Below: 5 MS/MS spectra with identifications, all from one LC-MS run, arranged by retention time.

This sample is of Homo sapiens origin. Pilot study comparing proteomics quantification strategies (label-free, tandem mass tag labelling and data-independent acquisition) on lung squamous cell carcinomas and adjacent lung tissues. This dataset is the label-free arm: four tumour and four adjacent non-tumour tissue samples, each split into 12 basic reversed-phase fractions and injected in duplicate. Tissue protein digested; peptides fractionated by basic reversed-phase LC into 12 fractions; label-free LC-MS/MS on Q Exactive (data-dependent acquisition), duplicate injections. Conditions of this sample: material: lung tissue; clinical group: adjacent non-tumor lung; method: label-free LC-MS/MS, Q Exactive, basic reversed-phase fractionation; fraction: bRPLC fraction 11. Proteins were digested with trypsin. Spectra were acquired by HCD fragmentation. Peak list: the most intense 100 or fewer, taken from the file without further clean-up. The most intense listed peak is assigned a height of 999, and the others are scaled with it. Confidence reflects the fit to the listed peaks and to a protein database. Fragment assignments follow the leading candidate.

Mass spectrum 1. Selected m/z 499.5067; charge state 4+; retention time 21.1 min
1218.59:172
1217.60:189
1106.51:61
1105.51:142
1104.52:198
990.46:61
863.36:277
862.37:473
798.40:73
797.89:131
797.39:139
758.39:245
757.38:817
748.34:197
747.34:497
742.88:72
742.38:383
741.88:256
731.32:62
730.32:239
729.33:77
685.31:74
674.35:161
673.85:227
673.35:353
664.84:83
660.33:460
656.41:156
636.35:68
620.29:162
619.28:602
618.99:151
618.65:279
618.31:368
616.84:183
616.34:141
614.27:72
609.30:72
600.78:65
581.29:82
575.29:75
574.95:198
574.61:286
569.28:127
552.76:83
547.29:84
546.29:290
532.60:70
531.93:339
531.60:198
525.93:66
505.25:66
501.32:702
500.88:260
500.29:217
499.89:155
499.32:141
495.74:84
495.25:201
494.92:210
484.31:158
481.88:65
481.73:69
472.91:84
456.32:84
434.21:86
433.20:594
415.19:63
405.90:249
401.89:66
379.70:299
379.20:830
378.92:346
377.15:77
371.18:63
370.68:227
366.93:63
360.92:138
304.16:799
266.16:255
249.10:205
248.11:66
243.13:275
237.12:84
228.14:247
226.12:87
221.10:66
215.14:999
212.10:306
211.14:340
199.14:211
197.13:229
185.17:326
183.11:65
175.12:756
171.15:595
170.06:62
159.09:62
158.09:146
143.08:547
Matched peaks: 175.12 y1+ | 304.16 y2+ | 433.20 y3+ | 619.28 y4+ | 747.34 y5+ | 862.37 y6+ | 990.46 y7+ | 495.74 y7++ | 1104.52 y8+ | 552.76 y8++ | 1217.60 y9+ | 609.30 y9++ | 673.35 y10++ | 741.88 y11++ | 494.92 y11+++ | 618.31 y14+++ | 143.08 b1+ | 158.09 y1-NH3+ | 415.19 y3-H2O+ | 729.33 y5-H2O+ | 730.32 y5-NH3+ | 600.78 y9-NH3++ | 664.84 y10-NH3++ | 797.39 y12-NH3++ | 159.09 imm(W) | 434.21 y3+ isotope | 495.25 y11+++ isotope | 618.65 y14+++ isotope | 618.99 y14+++ 2nd isotope | 673.85 y10++ isotope | 674.35 y10++ 2nd isotope | 731.32 y5-NH3+ isotope | 742.38 y11++ isotope | 742.88 y11++ 2nd isotope | 748.34 y5+ isotope | 797.89 y12-NH3++ isotope | 798.40 y12-NH3++ 2nd isotope | 1218.59 y9+ isotope
Sequence: (+43.01)-VLEQHKLNKDQWEER
Chance of being right: 0.99
Could also be: nothing close

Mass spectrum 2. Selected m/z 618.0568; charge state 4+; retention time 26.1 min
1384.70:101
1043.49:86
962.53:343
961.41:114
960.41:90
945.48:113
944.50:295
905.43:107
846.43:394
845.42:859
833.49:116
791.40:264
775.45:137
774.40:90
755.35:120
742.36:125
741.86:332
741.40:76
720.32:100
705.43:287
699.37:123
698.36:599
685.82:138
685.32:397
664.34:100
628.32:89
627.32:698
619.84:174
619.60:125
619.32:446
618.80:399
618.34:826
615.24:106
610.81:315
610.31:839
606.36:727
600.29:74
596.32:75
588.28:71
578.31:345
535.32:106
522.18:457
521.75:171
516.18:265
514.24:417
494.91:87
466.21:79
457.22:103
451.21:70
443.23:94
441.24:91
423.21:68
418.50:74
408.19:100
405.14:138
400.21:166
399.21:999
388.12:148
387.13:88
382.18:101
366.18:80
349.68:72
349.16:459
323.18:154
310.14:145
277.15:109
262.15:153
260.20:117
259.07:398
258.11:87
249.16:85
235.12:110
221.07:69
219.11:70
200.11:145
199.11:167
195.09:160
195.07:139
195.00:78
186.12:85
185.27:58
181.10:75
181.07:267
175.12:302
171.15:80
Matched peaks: 175.12 y1+ | 262.15 y2+ | 399.21 y3+ | 200.11 y3++ | 514.24 y4+ | 627.32 y5+ | 698.36 y6+ | 349.68 y6++ | 845.42 y7+ | 423.21 y7++ | 944.50 y8+ | 1384.70 y12+ | 181.07 b1+ | 366.18 b3+ | 382.18 y3-NH3+ | 1043.49 y18-H2O++ | 349.16 b3-NH3+ | 466.21 b8-NH3++ | 387.13 internal-PEC(+57.02) | 441.24 internal-PTEL | 720.32 internal-PEC(+57.02)PVH | 400.21 y3+ isotope | 628.32 y5+ isotope | 699.37 y6+ isotope | 846.43 y7+ isotope
Sequence: (+43.01)-HGKPEC(+57.02)PVHPTELVFALDHSR
Chance of being right: 0.99
Could also be: nothing close

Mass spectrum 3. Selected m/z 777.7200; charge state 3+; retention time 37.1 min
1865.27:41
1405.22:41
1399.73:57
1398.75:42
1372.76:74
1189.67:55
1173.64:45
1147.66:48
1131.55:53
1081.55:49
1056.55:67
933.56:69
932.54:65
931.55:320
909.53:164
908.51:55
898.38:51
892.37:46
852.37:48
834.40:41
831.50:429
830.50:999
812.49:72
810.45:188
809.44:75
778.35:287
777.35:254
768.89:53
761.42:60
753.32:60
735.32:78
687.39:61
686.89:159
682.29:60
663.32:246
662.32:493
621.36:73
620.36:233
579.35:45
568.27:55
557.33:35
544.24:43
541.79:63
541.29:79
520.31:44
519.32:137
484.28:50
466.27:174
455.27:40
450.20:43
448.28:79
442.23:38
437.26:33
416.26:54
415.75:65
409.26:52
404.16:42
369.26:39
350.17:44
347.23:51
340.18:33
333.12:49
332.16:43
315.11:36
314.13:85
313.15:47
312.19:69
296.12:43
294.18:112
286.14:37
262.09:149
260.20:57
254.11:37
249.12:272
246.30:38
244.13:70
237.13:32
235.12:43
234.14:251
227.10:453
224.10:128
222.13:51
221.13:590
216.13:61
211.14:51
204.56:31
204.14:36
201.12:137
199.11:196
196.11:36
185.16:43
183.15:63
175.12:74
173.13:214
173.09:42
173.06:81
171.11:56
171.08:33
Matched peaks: 234.14 y2+ | 347.23 y3+ | 448.28 y4+ | 519.32 y5+ | 620.36 y6+ | 830.50 y8+ | 415.75 y8++ | 931.55 y9+ | 1189.67 y11+ | 249.12 b2+ | 350.17 b3+ | 682.29 b6+ | 753.32 b7+ | 216.13 y2-H2O+ | 812.49 y8-H2O+ | 1398.75 y13-NH3+ | 332.16 b3-H2O+ | 735.32 b7-H2O+ | 898.38 b8-H2O+ | 221.13 a2+ | 171.11 internal-TP-CO | 173.09 internal-TA | 173.13 internal-LS-CO | 183.15 internal-PL-CO | 199.11 internal-TP | 201.12 internal-LS | 211.14 internal-PL | 227.10 internal-PE | 244.13 internal-TAA | 262.09 internal-TC(+57.02) | 294.18 internal-TPL-H2O | 296.12 internal-PES-H2O | 312.19 internal-TPL | 314.13 internal-PES | 315.11 internal-C(+57.02)TA-H2O | 333.12 internal-C(+57.02)TA | 404.16 internal-C(+57.02)TAA | 222.13 a2+ isotope | 416.26 y8++ isotope | 520.31 y5+ isotope | 621.36 y6+ isotope | 831.50 y8+ isotope
Sequence: TFTC(+57.02)TAAYPESK(+43.01)TPLTATLSK
Chance of being right: 0.99
Could also be: nothing close

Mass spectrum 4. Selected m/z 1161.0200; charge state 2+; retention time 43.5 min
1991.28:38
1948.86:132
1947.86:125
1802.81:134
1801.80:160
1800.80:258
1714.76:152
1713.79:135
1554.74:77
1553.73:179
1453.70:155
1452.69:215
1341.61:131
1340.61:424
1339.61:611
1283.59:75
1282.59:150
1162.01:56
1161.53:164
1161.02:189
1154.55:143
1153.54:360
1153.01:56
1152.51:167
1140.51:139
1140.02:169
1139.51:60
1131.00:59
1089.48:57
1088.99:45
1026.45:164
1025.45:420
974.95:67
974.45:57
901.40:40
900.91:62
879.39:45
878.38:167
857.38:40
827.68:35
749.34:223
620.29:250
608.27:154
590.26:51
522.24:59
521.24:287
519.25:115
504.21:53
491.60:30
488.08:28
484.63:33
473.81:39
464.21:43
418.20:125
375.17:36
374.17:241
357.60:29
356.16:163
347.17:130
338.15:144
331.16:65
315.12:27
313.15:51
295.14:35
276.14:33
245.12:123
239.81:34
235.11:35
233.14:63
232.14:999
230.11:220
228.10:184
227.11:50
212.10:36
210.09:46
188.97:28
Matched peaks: 232.14 y2+ | 347.17 y3+ | 418.20 y4+ | 519.25 y5+ | 620.29 y6+ | 749.34 y7+ | 878.38 y8+ | 1025.45 y9+ | 1153.54 y10+ | 1282.59 y11+ | 1339.61 y12+ | 1452.69 y13+ | 1553.73 y14+ | 1713.79 y15+ | 857.38 y15++ | 1800.80 y16+ | 900.91 y16++ | 1947.86 y17+ | 974.45 y17++ | 1088.99 y19++ | 374.17 b3+ | 521.24 b4+ | 608.27 b5+ | 228.10 b2-H2O+ | 356.16 b3-H2O+ | 504.21 b4-NH3+ | 590.26 b5-H2O+ | 1152.51 p-NH3++ | 1161.02 p++ | 212.10 internal-TQ-H2O | 230.11 internal-TQ | 235.11 internal-FS | 276.14 internal-QF | 375.17 internal-C(+57.02)TL | 464.21 internal-TQFS | 233.14 y2+ isotope | 522.24 b4+ isotope | 901.40 y16++ isotope | 974.95 y17++ isotope | 1026.45 y9+ isotope | 1153.01 p-NH3++ isotope | 1154.55 y10+ isotope | 1161.53 p++ isotope | 1340.61 y12+ isotope | 1341.61 y12+ 2nd isotope | 1453.70 y13+ isotope | 1554.74 y14+ isotope | 1801.80 y16+ isotope | 1802.81 y16+ 2nd isotope | 1948.86 y17+ isotope
Sequence: (+43.01)-TTQFSC(+57.02)TLGEKFEETTADGR
Chance of being right: 0.99
Could also be: nothing close

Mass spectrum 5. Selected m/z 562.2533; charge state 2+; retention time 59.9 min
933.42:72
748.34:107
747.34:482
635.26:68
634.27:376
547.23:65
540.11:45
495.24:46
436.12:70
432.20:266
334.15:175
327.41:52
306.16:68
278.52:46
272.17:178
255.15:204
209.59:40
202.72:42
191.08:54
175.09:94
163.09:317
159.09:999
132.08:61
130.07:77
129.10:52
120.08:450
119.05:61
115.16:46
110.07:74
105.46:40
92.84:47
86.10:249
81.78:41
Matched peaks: 272.17 y2+ | 432.20 y3+ | 547.23 y4+ | 634.27 y5+ | 747.34 y6+ | 933.42 y7+ | 191.08 b1+ | 255.15 y2-NH3+ | 163.09 a1+ | 86.10 imm(L/I) | 120.08 imm(F) | 159.09 imm(W) | 748.34 y6+ isotope
Sequence: (+43.01)-FWLSDC(+57.02)PR
Chance of being right: 0.99
Could also be: nothing close